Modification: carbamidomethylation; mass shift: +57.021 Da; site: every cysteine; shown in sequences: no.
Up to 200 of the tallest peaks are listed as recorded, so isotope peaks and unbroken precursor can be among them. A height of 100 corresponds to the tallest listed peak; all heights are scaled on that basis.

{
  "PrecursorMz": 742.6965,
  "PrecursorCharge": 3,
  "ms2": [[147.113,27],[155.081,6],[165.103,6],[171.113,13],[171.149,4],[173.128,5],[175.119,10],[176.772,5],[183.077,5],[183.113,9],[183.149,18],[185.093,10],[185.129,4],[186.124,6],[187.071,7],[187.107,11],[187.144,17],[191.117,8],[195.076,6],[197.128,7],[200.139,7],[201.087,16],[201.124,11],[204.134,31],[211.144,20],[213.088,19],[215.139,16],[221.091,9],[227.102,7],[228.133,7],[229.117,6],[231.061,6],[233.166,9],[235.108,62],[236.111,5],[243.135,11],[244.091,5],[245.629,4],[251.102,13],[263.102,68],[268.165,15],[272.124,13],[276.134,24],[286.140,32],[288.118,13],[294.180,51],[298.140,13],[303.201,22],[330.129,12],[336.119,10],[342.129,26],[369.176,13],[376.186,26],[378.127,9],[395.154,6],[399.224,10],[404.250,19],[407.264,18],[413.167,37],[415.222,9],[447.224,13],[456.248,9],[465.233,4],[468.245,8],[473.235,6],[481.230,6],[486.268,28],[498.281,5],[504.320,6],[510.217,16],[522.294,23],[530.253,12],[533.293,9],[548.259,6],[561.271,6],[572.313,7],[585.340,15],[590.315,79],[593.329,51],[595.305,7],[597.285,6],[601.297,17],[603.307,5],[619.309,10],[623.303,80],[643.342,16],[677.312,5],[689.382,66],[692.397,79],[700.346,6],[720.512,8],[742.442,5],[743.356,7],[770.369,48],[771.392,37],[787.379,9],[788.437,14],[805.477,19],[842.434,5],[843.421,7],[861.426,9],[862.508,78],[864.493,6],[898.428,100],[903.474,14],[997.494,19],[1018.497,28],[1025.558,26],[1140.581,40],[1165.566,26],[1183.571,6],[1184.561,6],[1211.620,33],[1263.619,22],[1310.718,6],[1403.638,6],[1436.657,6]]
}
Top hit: DFIATLEAEAFDDVVGETVGK
Certainty: 0.99
Other candidates: n/a
Modified residues: none; Molecular formula: C99H152N22O36; Intensity explained: 30%; Bond coverage: 14 of 20; Taxon: Homo sapiens; Neutral mass: 2225.068 Da; Order not shown by the fragments: D1-F2, T5-A8, E9-A10, D13-V14
Peak identities: y1 at 147.11, y2-H2O at 186.12, y2-NH3 at 187.11, y2 at 204.13, a2 at 235.11, a2 M+1 at 236.11, b2 at 263.10, int AEA at 272.12, int VGE at 286.14, int GET at 288.12, y3 at 303.20, int EAE at 330.13, b3 at 376.19, int FDD at 378.13, y4 at 404.25, b4 at 447.22, b5-H2O at 530.25, y5 at 533.29, y6 at 590.32, b6-H2O at 643.34, y7 at 689.38, b8-H2O at 843.42, b8 at 861.43, y9 at 903.47, y10 at 1018.50, y11 at 1165.57

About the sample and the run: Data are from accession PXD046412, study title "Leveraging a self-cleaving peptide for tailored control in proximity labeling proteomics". The sample was taken from Homo sapiens. Sample conditions: material: cells; extract: streptavidin pull-down of biotinylated proteins. Peptides were generated by digestion with trypsin. MS/MS acquired on Q Exactive HF. The software merged each recognised isotope cluster into one peak at charge 1.